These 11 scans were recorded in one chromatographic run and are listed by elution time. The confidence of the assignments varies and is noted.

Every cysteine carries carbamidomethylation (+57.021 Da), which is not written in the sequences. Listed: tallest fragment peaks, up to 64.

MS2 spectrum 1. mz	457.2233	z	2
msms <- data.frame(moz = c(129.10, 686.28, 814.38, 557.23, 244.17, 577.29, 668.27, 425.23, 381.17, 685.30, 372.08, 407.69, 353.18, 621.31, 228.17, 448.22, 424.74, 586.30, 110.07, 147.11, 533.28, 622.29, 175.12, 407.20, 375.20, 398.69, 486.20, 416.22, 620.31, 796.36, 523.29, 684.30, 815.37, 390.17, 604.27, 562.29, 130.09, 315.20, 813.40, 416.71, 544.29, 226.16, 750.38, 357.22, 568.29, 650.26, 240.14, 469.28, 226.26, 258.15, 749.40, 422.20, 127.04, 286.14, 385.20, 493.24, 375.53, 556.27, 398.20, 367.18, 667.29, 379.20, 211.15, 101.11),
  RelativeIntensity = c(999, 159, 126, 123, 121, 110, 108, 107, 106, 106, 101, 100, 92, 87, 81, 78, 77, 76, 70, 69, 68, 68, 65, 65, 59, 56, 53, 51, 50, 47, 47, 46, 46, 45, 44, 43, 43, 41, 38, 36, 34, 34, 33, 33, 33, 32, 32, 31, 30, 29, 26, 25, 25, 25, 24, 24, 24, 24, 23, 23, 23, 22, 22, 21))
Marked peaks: imm(K) = 101.11 | y1-H2O = 129.10 | y1-NH3 = 130.09 | y1 = 147.11 | b2-NH3 = 211.15 | y2-H2O = 226.16 | b2 = 228.17 | y2 = 244.17 | y3 = 315.20 | a3 = 353.18 | int(E[+23.9581]AM[+15.9949]) = 372.08 | b3 = 381.17 | y7-H2O++ = 398.69 | y7++ = 407.69 | precursor-CH4SO++ = 425.23 | precursor-H2O++ = 448.22 | y5-CH4SO = 469.28 | y5 = 533.28 | y6-H2O = 668.27 | y6 = 686.28 | y7-CH4SO = 750.38 | y7-H2O = 796.36 | y7 = 814.38
Candidates, best first:
1. VKEAM[+15.9949]APK with an aluminium ion in place of three protons (+23.958 Da) (unlocalised), probability 90%
Organism: Bos taurus

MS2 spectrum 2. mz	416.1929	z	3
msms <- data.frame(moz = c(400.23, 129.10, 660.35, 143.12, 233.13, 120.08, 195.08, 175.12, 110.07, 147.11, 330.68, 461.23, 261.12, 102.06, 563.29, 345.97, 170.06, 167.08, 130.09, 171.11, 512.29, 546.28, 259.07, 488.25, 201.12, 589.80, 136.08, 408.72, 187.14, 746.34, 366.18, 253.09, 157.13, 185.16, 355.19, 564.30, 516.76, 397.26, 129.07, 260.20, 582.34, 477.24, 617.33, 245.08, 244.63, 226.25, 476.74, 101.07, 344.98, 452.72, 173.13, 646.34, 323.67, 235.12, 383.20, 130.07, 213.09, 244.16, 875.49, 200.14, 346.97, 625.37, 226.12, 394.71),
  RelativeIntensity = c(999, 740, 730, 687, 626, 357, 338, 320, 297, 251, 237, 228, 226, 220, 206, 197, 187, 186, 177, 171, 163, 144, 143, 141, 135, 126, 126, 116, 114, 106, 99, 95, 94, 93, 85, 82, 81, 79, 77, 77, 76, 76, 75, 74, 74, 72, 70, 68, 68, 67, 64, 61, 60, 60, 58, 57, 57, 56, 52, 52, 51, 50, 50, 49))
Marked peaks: a1 = 102.06 | imm(H) = 110.07 | y1-H2O = 129.10 | y1-NH3 = 130.09 | y1 = 147.11 | b2-CH4SO = 213.09 | b2-H2O = 259.07 | y2 = 260.20 | y3 = 397.26 | y8-H2O++ = 476.74 | y8-H2O++ 13C = 477.24 | y4 = 512.29 | y5 = 625.37
Candidates, best first:
1. EM[+15.9949]EDTLN[+0.9840]HLK, probability 85%
Precursor error: +1.7 ppm
Backbone bonds with an ion: 5 of 9
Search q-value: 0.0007
Organism: Homo sapiens

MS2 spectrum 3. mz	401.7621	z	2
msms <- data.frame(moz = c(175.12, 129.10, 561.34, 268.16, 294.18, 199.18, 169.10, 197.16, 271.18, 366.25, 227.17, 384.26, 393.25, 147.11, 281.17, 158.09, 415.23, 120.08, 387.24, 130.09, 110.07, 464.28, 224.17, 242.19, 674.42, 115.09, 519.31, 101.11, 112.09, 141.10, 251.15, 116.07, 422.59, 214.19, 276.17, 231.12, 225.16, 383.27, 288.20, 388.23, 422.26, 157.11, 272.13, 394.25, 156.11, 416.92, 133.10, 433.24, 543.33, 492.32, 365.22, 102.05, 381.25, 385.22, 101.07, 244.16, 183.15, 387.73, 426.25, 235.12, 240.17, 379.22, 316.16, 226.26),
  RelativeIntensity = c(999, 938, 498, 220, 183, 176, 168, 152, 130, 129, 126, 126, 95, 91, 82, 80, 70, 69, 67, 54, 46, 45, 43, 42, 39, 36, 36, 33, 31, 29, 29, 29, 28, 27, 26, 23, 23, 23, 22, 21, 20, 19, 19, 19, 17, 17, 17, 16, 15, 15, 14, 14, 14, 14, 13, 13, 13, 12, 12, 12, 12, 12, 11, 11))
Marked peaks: a1 = 101.11 | imm(F) = 120.08 | y1-H2O = 129.10 | y1-NH3 = 130.09 | y1 = 147.11 | a2 = 214.19 | b2-H2O = 224.17 | b2-NH3 = 225.16 | b2 = 242.19 | int(PAV) = 268.16 | y2-H2O = 276.17 | y5++ = 281.17 | y2 = 294.18 | int(IPAV) = 381.25 | y3 = 393.25 | int(PAVF) = 415.23 | y4 = 464.28 | b5-NH3 = 492.32 | y5 = 561.34 | y6 = 674.42
Candidates, best first:
1. KIPAVFK, probability 99%
Precursor error: -2.0 ppm
Backbone bonds with an ion: 6 of 6
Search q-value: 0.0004
Organism: Bos taurus

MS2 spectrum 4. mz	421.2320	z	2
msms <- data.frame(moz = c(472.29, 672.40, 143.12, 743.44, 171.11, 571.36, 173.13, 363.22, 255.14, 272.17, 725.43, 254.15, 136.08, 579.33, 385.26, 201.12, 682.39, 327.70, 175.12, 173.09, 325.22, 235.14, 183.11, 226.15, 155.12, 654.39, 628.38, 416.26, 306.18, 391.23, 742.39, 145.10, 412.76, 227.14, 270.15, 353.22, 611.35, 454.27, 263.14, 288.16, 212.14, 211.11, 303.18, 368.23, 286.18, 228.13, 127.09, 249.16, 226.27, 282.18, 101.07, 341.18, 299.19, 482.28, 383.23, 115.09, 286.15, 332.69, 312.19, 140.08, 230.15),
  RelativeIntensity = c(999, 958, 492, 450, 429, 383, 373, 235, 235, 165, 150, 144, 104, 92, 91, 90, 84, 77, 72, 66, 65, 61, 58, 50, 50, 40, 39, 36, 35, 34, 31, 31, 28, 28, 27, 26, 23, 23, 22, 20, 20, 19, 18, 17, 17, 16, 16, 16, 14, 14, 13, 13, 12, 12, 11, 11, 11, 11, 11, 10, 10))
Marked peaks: imm(Y) = 136.08 | y1 = 175.12 | a2 = 235.14 | b2 = 263.14 | y3-NH3 = 286.15 | y3 = 303.18 | y4 = 416.26 | y5 = 579.33 | y6 = 742.39
Candidates, best first:
1. VYYLAGR, probability 70%

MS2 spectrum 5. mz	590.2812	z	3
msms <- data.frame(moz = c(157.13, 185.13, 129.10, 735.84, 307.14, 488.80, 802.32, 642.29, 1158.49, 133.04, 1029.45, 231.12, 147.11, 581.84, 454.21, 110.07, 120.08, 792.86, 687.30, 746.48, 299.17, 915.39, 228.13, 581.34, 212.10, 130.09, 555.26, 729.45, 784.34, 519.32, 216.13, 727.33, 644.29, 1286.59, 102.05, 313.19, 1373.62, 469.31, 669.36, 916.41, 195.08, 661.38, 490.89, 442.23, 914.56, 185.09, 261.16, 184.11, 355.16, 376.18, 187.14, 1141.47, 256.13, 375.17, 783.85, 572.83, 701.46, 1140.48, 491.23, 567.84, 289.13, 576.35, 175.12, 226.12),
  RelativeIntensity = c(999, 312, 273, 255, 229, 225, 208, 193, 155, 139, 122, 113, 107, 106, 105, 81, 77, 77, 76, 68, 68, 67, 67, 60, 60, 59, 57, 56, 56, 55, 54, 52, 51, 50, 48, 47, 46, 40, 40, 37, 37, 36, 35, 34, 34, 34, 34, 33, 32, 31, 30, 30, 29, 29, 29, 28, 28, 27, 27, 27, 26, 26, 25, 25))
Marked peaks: imm(E) = 102.05 | imm(F) = 120.08 | y1-H2O = 129.10 | y1-NH3 = 130.09 | imm(C(cam)) = 133.04 | y1 = 147.11 | a2 = 157.13 | int(NP-CO) = 184.11 | int(PS) = 185.09 | b2 = 185.13 | int(NP) = 212.10 | int(SK) = 216.13 | int(IN) = 228.13 | y2-H2O = 289.13 | b3 = 299.17 | y2 = 307.14 | int(PSK) = 313.19 | int(PSKE) = 442.23 | y3 = 454.21 | y4 = 555.26 | y5 = 642.29 | y12-NH3++ = 727.33 | y12++ = 735.84 | y13-H2O++ = 783.85 | y13-NH3++ = 784.34 | y13++ = 792.86 | y6 = 802.32 | y8 = 1029.45 | y9-H2O = 1140.48 | y9-NH3 = 1141.47 | y9 = 1158.49 | y10 = 1286.59 | y11 = 1373.62
Candidates, best first:
1. AINPSKENLCSTFCK, probability 99%
Precursor error: -3.7 ppm
Backbone bonds with an ion: 12 of 14
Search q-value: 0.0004
Organism: Bos taurus

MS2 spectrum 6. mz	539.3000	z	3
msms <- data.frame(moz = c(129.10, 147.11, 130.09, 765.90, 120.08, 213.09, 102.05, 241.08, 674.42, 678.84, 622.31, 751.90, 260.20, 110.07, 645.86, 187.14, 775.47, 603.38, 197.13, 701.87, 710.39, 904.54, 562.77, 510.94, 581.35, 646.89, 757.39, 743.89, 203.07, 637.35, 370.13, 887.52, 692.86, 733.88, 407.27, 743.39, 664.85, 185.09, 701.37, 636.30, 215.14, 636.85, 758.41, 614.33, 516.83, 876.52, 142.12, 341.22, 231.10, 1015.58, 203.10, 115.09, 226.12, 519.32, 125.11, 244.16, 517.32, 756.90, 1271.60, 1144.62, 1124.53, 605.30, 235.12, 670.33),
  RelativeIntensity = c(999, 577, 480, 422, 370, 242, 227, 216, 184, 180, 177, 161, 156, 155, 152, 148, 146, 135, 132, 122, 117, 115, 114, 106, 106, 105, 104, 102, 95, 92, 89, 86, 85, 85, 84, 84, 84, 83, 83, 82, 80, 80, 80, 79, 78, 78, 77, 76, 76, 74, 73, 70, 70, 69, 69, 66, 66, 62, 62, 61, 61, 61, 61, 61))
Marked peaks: imm(E) = 102.05 | imm(F) = 120.08 | y1-H2O = 129.10 | y1-NH3 = 130.09 | y1 = 147.11 | a2 = 187.14 | b2-H2O = 197.13 | b2 = 215.14 | y2 = 260.20 | int(E[-18.0106]EE) = 370.13 | y3 = 407.27 | y9++ = 581.35 | y10-H2O++ = 636.85 | y10-NH3++ = 637.35 | y10++ = 645.86 | b11-NH3++ = 670.33 | b11++ = 678.84 | y11-NH3++ = 692.86 | y11++ = 701.37 | y12-NH3++ = 743.39 | y12-NH3++ 13C = 743.89 | y12++ = 751.90 | y7-NH3 = 887.52 | y7 = 904.54
Candidates, best first:
1. LTE[-18.0106]EEKNRLNFLK, probability 70%
2. LT[-18.0106]EEEKNRLNFLK, probability 10%
3. LTEE[-18.0106]EKNRLNFLK, probability 5%
The peaks do not settle the modification site.
Organism: Bos taurus

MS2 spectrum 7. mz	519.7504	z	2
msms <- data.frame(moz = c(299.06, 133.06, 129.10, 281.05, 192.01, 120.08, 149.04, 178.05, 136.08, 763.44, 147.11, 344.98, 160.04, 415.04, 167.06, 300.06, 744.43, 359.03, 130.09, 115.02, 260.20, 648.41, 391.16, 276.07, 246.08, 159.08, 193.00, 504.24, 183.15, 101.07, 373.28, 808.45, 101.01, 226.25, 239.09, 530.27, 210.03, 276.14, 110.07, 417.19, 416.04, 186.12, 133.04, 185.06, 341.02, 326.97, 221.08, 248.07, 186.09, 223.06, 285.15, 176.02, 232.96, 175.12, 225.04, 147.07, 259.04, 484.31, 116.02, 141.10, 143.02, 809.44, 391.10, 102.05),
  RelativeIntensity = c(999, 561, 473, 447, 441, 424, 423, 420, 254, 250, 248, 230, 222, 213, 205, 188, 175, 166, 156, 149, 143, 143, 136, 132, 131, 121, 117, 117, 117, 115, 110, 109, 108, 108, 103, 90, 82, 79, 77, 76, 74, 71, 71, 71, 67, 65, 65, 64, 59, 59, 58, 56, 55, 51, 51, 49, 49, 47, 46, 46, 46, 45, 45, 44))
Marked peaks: imm(Q) = 101.07 | imm(F) = 120.08 | y1-H2O = 129.10 | y1-NH3 = 130.09 | imm(C(cam)) = 133.04 | y1 = 147.11 | a2 = 248.07 | y2 = 260.20 | b2 = 276.07 | y3 = 373.28 | y4-NH3 = 484.31 | y5 = 648.41 | y6 = 763.44
Candidates, best first:
1. DCDFQLLK, probability 99%
Precursor error: +1.0 ppm
Backbone bonds with an ion: 5 of 7
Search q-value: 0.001
Organism: Homo sapiens

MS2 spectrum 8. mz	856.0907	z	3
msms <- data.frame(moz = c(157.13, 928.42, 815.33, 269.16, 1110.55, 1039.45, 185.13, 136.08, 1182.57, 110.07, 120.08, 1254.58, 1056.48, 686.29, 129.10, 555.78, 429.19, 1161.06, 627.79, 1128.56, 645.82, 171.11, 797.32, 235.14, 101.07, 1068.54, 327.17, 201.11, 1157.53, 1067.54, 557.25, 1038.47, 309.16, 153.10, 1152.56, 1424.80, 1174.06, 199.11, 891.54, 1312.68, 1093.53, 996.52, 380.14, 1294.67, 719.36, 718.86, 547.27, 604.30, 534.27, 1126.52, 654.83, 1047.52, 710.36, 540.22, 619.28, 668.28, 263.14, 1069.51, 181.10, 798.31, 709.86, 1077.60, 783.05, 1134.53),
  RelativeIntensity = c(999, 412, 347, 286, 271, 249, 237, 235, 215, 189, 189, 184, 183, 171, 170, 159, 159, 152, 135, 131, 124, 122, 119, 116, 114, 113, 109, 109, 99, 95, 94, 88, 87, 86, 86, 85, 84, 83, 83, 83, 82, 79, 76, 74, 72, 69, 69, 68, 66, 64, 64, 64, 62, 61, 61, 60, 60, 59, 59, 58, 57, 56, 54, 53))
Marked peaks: imm(Q) = 101.07 | imm(H) = 110.07 | imm(F) = 120.08 | a2 = 157.13 | int(PT-CO) = 171.11 | int(PT-H2O) = 181.10 | b2 = 185.13 | int(PT) = 199.11 | y2 = 269.16 | int(PTQ-H2O) = 309.16 | int(PTQ) = 327.17 | y3 = 429.19 | y4-NH3 = 540.22 | y4 = 557.25 | y10-NH3++ = 619.28 | y10++ = 627.79 | y5-H2O = 668.28 | y5 = 686.29 | y6-H2O = 797.32 | y6-NH3 = 798.31 | y6 = 815.33 | y7 = 928.42 | y8-H2O = 1038.47 | y8-NH3 = 1039.45 | y8 = 1056.48 | y9 = 1157.53 | y19-H2O++ = 1182.57 | y10 = 1254.58 | b11-H2O = 1294.67 | b11 = 1312.68
Candidates, best first:
1. ALP[+15.9949]M[+15.9949]HIRLSFNPTQLEEQCHI, probability 45%
2. ALPM[+15.9949]H[+15.9949]IRLSFNPTQLEEQCHI, probability 20%
3. ALP[+15.9949]MH[+15.9949]IRLSFNPTQLEEQCHI, probability 10%
The peaks do not settle the modification site.

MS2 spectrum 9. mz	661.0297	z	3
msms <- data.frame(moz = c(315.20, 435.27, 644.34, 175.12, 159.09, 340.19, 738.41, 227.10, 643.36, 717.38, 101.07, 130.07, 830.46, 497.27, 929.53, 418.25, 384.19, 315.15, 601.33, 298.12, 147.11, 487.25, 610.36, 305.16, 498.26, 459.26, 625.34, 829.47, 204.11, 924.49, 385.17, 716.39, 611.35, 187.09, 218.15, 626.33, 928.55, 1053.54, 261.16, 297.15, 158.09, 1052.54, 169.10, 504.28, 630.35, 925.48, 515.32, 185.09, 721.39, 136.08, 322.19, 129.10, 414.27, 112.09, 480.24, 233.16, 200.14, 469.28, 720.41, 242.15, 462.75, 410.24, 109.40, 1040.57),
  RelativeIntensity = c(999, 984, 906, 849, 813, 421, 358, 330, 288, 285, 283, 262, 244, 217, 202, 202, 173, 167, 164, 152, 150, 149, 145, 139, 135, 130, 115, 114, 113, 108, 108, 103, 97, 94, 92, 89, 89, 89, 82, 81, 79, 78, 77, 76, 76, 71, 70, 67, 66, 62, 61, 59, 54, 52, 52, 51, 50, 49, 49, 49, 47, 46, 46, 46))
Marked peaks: imm(Q) = 101.07 | y1-H2O = 129.10 | y1 = 147.11 | imm(W) = 159.09 | b2 = 185.09 | y2-H2O = 200.14 | y2 = 218.15 | int(PAQ) = 297.15 | y3 = 315.20 | b4 = 384.19 | int(PAQI) = 410.24 | y4 = 414.27 | a5 = 469.28 | b5-NH3 = 480.24 | b5 = 497.27 | y5 = 515.32 | b6 = 610.36 | y6 = 630.35 | y7 = 717.38 | b7-H2O = 720.41 | b7-NH3 = 721.39 | b7 = 738.41 | y8 = 830.46 | b8 = 924.49 | y9 = 929.53 | y10-NH3 = 1040.57 | b9 = 1052.54 | b9 13C = 1053.54
Candidates, best first:
1. SPAQILQWQVLSN[+0.9840]TVPAK, probability 99%
Precursor error: -0.4 ppm
Backbone bonds with an ion: 15 of 17
Organism: Bos taurus

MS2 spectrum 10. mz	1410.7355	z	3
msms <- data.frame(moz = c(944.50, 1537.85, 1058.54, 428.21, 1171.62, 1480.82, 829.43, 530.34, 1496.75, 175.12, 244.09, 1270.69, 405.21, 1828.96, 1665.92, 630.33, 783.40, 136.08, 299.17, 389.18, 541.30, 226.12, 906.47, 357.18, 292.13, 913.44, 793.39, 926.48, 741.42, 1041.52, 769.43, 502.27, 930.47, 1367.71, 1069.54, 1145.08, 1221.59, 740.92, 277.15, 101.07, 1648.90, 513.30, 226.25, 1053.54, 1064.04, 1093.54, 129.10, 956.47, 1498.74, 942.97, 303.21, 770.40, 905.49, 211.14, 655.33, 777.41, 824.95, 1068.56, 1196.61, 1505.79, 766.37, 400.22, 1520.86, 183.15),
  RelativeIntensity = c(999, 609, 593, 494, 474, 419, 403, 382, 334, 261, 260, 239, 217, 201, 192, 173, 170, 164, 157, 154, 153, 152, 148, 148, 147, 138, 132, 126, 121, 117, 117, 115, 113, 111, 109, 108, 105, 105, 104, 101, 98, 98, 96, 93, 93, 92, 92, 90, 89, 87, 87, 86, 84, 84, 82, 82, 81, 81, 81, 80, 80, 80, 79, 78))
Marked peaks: imm(Q) = 101.07 | imm(Y) = 136.08 | y1 = 175.12 | int(PI-CO) = 183.15 | int(PI) = 211.14 | int(PQ) = 226.12 | int(NE) = 244.09 | int(YL) = 277.15 | int(YQ) = 292.13 | b3 = 299.17 | y2 = 303.21 | int(LNE) = 357.18 | int(PQY) = 389.18 | a4 = 400.22 | int(QYL) = 405.21 | b4 = 428.21 | int(PQYL) = 502.27 | a5 = 513.30 | y4 = 530.34 | b5 = 541.30 | int(PQYLQ) = 630.33 | b6 = 655.33 | y12++ = 740.92 | y12++ 13C = 741.42 | b7-NH3 = 766.37 | y13++ = 769.43 | b7 = 783.40 | int(PQYLQY) = 793.39 | y14-NH3++ = 824.95 | y6-H2O = 829.43 | y15-NH3++ = 906.47 | b8-NH3 = 913.44 | y7-H2O = 926.48 | b8 = 930.47 | b15++ = 942.97 | y7 = 944.50 | y8-NH3 = 1041.52 | y8 = 1058.54 | b9 = 1093.54 | b18++ = 1145.08 | y9 = 1171.62 | b10 = 1221.59 | y10 = 1270.69 | y22++ = 1367.71 | y12 = 1480.82 | b12 = 1496.75 | y13 = 1537.85 | y14-NH3 = 1648.90 | y14 = 1665.92 | y15 = 1828.96
Candidates, best first:
1. ALNEINQFYQKFPQYLQYLYQGPIVLNPW[+15.9949]DQVKR, probability 40%
2. ALNEINQFYQKFPQYLQYLYQGPIVLNP[+15.9949]WDQVKR, probability 35%
The peaks do not settle the modification site.

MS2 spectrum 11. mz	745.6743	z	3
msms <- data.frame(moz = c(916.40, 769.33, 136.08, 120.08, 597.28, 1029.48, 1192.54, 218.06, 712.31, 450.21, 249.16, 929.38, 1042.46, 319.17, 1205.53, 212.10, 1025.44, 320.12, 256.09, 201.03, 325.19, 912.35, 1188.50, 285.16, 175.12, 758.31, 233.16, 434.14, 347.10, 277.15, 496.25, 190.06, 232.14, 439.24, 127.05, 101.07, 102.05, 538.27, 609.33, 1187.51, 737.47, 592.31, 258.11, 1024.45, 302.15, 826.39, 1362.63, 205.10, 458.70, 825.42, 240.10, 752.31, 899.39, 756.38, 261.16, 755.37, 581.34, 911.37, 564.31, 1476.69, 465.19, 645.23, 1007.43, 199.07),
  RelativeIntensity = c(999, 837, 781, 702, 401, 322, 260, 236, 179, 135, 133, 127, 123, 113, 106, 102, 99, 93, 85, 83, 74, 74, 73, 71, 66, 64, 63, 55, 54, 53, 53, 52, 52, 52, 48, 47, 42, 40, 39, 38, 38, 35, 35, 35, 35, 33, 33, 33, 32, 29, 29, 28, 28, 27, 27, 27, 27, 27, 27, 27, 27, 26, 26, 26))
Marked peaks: imm(E) = 102.05 | imm(F) = 120.08 | imm(Y) = 136.08 | y1 = 175.12 | a2 = 190.06 | int(FG) = 205.10 | int(PN) = 212.10 | b2 = 218.06 | y2 = 232.14 | int(IF-CO) = 233.16 | int(LY-CO) = 249.16 | int(IF) = 261.16 | int(LY) = 277.15 | int(LNG) = 285.16 | y3-NH3 = 302.15 | y3 = 319.17 | int(FGD) = 320.12 | int(PNL) = 325.19 | b3 = 347.10 | b4 = 434.14 | y4 = 450.21 | y8++ = 458.70 | int(PNLNG) = 496.25 | y5 = 597.28 | b6 = 645.23 | y6 = 712.31 | b7 = 758.31 | y7 = 769.33 | b9-H2O = 911.37 | b9-NH3 = 912.35 | y8 = 916.40 | b9 = 929.38 | b10-H2O = 1024.45 | b10-NH3 = 1025.44 | y9 = 1029.48 | b10 = 1042.46 | b11-H2O = 1187.51 | b11-NH3 = 1188.50 | y10 = 1192.54 | b11 = 1205.53 | y13 = 1476.69
Candidates, best first:
1. GCESPNLNGLYIFGDFMSGR isolated at M+1, probability 99%
Backbone bonds with an ion: 16 of 19
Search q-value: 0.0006
Organism: Homo sapiens

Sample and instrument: The sample is from Homo sapiens. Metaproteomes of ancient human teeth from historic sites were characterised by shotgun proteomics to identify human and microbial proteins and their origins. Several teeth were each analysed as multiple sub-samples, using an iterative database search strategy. The sample: material: ancient tooth. Proteins were proteolysed with trypsin. The instrument used was Orbitrap Exploris 480.